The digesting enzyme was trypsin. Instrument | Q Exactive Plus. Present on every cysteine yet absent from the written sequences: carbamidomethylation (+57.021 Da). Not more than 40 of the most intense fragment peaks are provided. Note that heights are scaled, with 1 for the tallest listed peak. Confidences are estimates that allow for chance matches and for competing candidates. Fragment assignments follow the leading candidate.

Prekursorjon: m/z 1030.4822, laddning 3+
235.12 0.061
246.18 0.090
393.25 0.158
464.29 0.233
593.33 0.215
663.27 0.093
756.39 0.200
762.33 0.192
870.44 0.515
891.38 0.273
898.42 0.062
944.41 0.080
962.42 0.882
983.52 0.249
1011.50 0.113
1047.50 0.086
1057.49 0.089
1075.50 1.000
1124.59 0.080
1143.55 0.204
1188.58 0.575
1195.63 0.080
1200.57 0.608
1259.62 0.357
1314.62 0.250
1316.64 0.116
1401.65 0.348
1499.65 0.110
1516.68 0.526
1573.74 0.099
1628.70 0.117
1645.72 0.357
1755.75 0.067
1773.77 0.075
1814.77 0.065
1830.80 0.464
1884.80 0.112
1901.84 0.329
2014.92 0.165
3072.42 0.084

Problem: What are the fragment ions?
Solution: 246.18 [y2 +VK], 393.25 [y3 +F], 464.29 [y4 +A], 593.33 [y5 +E], 756.39 [y6 +Y], 870.44 [y7 +N], 983.52 [y8 +I], 1143.55 [y9 +C], 1200.57 [y10 +G], 1314.62 [y11 +N], 1401.65 [y12 +S], 1516.68 [y13 +D], 1645.72 [y14 +E], 1773.77 [y15 +Q], 1830.80 [y16 +G], 1901.84 [y17 +A], 2014.92 [y18 +L], 663.27 [b5], 762.33 [b6 +V], 891.38 [b7 +E], 962.42 [b8 +A], 1075.50 [b9 +L], 1188.58 [b10 +L], 1259.62 [b11 +A], 1316.64 [b12 +G], 1573.74 [b14 +QE], 1499.65 [y13-NH3], 1628.70 [y14-NH3], 1755.75 [y15-H2O], 1884.80 [y17-NH3], 898.42 [b8-CH4SO], 944.41 [b8-H2O], 1011.50 [b9-CH4SO], 1057.49 [b9-H2O], 1124.59 [b10-CH4SO], 1195.63 [b11-CH4SO], 1047.50 [a9]

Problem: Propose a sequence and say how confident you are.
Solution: M[+15.9949]KEEEVEALLAGQEDSNGCINYEAFVK (0.99)

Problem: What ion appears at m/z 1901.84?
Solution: m/z: 1901.84 | Ion: y17 | Description: the last 17 residues (AGQEDSNGCINYEAFVK), charge 1+

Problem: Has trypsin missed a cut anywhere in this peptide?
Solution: Uncut after K2; total 1.

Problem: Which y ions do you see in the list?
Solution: y2, y3, y4, y5, y6, y7, y8, y9, y10, y11, y12, y13, y14, y15, y16, y17 and y18.